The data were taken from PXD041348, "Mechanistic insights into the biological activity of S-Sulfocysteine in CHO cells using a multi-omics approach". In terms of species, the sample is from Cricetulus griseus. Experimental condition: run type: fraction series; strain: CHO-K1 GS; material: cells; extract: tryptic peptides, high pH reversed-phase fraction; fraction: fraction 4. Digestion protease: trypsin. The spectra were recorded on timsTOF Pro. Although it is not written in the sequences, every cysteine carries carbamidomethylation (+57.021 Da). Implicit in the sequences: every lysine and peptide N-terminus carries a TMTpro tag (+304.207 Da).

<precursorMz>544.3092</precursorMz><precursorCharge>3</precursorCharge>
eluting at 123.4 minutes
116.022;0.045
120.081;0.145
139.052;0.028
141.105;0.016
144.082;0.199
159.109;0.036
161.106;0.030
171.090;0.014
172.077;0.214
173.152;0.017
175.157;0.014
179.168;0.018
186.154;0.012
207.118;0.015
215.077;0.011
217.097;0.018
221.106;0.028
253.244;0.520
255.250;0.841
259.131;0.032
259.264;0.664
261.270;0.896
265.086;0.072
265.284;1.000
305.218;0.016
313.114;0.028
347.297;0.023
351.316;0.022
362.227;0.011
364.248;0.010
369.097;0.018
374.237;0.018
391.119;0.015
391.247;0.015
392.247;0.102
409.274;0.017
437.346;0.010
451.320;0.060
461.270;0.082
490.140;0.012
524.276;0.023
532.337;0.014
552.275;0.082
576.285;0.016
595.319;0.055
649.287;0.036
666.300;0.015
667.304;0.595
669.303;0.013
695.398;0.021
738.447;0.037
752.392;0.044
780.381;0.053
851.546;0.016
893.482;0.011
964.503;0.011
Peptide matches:
#1 SCDLLAS[Dehydrated]FK: 0.85
Elemental formula: C61[13C]14H121N13[15N]4O20S
Theoretical neutral mass: 1629.9046 Da
Mass error: +0.7 ppm
Bond coverage: 7 of 8
Species: Cricetulus griseus
Neutral mass: 1629.906 Da
Ion assignments: [(667.304, "b3"), (120.081, "Imm-F"), (392.247, "b1"), (552.275, "b2"), (451.320, "y1"), (780.381, "b4"), (752.392, "a4"), (738.447, "y4"), (649.287, "b3-H2O"), (524.276, "a2"), (851.546, "y5"), (964.503, "b6"), (893.482, "b5"), (364.248, "a1")]